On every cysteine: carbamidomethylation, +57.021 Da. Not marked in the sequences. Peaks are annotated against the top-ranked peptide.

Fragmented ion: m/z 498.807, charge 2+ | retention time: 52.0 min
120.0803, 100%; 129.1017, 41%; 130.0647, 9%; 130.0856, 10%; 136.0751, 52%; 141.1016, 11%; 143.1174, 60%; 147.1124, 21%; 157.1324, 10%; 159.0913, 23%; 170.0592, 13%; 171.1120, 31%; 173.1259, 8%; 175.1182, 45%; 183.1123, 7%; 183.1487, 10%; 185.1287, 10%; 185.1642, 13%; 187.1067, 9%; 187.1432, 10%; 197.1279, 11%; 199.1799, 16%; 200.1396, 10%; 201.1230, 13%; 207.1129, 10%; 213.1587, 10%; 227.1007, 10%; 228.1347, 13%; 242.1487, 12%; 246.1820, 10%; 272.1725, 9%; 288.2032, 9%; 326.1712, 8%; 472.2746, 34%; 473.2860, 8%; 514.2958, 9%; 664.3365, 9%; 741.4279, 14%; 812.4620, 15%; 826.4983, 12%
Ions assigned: [(147.1124, "y1"), (246.1820, "y2"), (472.2746, "y4"), (826.4983, "y8"), (171.1120, "b2"), (228.1347, "b3"), (129.1017, "y1-18"), (130.0856, "y1-17"), (143.1174, "a2"), (200.1396, "a3"), (242.1487, "int(GLA)"), (326.1712, "int(PEV)")]
Best hit: AVGLAIPEVK
ID confidence: 0.98
Backbone bonds with an ion: 5 of 9
Stretches of unproven order: A1-V2, L4-I6, P7-E8

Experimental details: The sample: material: tomb wall material. enzyme=trypsin. Recorded on Orbitrap Exploris 480.